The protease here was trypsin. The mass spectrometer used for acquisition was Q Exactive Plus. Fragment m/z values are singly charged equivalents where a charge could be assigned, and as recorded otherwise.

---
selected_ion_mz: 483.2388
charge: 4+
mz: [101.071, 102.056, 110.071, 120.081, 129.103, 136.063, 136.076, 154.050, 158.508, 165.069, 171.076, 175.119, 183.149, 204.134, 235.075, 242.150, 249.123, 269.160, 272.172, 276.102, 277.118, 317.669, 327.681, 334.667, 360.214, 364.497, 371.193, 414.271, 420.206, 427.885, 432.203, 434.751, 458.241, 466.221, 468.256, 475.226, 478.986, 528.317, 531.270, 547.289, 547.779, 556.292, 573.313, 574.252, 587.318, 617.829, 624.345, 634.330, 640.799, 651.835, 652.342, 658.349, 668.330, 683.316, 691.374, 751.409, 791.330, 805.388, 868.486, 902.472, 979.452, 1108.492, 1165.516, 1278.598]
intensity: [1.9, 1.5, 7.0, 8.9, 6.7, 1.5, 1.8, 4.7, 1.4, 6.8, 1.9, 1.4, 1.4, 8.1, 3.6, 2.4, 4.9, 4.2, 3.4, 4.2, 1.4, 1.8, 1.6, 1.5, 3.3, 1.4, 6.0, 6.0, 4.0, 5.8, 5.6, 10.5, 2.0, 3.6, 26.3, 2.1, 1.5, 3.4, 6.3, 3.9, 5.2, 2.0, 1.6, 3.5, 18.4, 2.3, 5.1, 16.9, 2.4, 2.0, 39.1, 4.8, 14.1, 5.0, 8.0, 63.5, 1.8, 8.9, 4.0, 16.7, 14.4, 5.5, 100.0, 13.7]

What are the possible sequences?
[Gln->pyro-Glu]-QRLSPSLGESSHHVC[Carbamidomethyl]PR
Match probability: 99%

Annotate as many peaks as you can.
175.119 = y1, 272.172 = y2, 432.203 = y3, 531.270 = y4, 668.330 = y5, 334.667 = y5++, 805.388 = y6, 979.452 = y8, 1108.492 = y9, 1165.516 = y10, 1278.598 = y11, 683.316 = y12++, 468.256 = b4, 652.342 = b6, 574.252 = y10-H2O++, 634.330 = b6-H2O, 317.669 = b6-H2O++, 624.345 = a6, 478.986 = precursor-NH3++++, 101.071 = Imm-Q, 102.056 = Imm-E, 110.071 = Imm-H

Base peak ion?
m/z 1165.516 = y10; the last 10 residues (GESSHHVCPR), charge 1+.

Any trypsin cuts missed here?
The peptide has 1, after R2.

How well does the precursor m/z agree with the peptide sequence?
The computed m/z is 483.2392; the error is therefore -0.7 ppm.